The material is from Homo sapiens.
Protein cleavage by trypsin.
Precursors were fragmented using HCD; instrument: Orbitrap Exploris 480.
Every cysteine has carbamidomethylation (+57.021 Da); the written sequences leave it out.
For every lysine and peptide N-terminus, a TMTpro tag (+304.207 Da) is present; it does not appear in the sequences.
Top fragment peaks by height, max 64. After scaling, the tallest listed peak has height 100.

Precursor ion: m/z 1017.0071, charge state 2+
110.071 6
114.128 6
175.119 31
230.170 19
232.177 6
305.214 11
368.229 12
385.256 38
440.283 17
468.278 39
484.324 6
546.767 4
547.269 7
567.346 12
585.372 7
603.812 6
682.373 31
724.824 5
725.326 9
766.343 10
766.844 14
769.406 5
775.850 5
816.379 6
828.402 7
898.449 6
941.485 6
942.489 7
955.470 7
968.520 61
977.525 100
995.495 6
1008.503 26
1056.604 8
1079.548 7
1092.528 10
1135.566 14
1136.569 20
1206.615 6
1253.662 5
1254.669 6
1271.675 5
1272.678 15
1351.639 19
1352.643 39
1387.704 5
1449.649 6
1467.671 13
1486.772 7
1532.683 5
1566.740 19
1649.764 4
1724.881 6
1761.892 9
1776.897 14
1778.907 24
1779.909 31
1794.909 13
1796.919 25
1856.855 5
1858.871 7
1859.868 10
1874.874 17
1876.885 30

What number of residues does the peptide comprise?
14 residues long.

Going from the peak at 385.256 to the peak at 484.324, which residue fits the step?
The separation is 99.068, consistent with valine (V) at residue mass 99.068.

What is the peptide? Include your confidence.
YVDSEGHLY[Phospho]TVPIR - 0.99

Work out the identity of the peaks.
- b1, 468.278
- y3, 385.256
- b3, 682.373
- y1, 175.119
- y11, 1351.639
- a1, 440.283
- b10-H2O++ M+1, 766.844
- y9, 1135.566
- y3-NH3, 368.229
- b2, 567.346
- tag ion, 305.214
- b7, 1092.528
- b10-H2O++, 766.343
- y12-NH3++, 725.326
- y6, 828.402
- b6, 955.470
- y7 M+1, 942.489
- y5, 585.372
- y12-NH3, 1449.649
- b5, 898.449
- y7, 941.485
- immonium H, 110.071
- y4, 484.324
- b9++, 724.824
- b4, 769.406
- b7++, 546.767

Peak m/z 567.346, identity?
The peak at m/z 567.346 is the ion b2, which here means the first 2 residues (YV), charge 1+.